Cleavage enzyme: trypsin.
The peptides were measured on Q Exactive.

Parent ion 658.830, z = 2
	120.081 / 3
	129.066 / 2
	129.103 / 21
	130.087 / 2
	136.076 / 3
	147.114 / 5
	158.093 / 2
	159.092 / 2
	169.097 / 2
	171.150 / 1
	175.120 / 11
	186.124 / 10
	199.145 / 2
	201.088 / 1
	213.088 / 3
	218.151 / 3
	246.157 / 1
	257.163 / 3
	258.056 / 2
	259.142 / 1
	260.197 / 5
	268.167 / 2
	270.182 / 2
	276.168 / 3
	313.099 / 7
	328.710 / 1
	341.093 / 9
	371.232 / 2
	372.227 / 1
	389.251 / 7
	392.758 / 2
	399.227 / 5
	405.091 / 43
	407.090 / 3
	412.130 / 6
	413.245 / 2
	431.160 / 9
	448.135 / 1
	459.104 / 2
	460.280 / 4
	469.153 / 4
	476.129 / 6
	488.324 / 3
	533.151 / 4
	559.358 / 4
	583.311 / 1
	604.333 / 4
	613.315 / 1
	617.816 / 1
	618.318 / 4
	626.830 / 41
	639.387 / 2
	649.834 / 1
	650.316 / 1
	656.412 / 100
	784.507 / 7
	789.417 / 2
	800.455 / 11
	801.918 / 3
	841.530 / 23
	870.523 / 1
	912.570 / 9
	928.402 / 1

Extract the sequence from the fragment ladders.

With m/z 658.830 and charge 2+, the precursor has a neutral mass of 1315.645 Da.

y ions: C-terminus first, starting mass water plus a proton (19.018):
y1 175.120: +156.102 = R
y2 276.168: +101.048 = T
y3 389.251: +113.083 = L/I
y4 488.324: +99.073 = V
y5 559.358: +71.034 = A
y6 656.412: +97.054 = P
y7 784.507: +128.095 = K
y8 841.530: +57.023 = G
y9 912.570: +71.040 = A
The gap from the last y ion to the whole peptide (MH+) is 404.08, which corresponds to a stretch of undetermined residues

b series, N-terminal end first, starting from the mass of a proton (1.007):
b 258.056: +257.049 = a stretch of undetermined residues
b 405.091: +147.035 = M(+15.99)
b 476.129: +71.038 = A
b 533.151: +57.022 = G
b 928.402: +395.251 = a stretch of undetermined residues
Difference between MH+ less water and the last b ion: 370.24 = a stretch of undetermined residues

These singly charged ions give only part of the sequence: (257.049 Da)M[Oxidation]AGKPAVLTR. L = Leu or Ile.

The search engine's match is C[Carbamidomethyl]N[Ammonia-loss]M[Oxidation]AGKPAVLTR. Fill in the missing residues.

The gap of 257.049 is C[Carbamidomethyl]N[Ammonia-loss], calculated 257.047.
Total: 1315.638 Da calculated, 1315.645 Da from the precursor.

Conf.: 0.90
Peak annotations: y6+ 656.412, b3+ 405.091, precursor-CH4SO++ 626.830, y8+ 841.530, y1+ 175.120, int GK 186.124, b3-CH4SO+ 341.093, y9+ 912.570, y7+ 784.507, y3+ 389.251, b4+ 476.129, b4-CH4SO+ 412.130, y5+ 559.358, b5-CH4SO+ 469.153, b5+ 533.151, int AGK 257.163, y4+ 488.324, y2+ 276.168, b4-NH3+ 459.104, int AG 129.066, int PAV 268.167, y7++ 392.758, b2+ 258.056, y6-NH3+ 639.387, int PA 169.097, y1-NH3+ 158.093, b9+ 928.402, y3-NH3+ 372.227, y6++ 328.710, precursor-NH3++ 650.316, a4+ 448.135, y2-NH3+ 259.142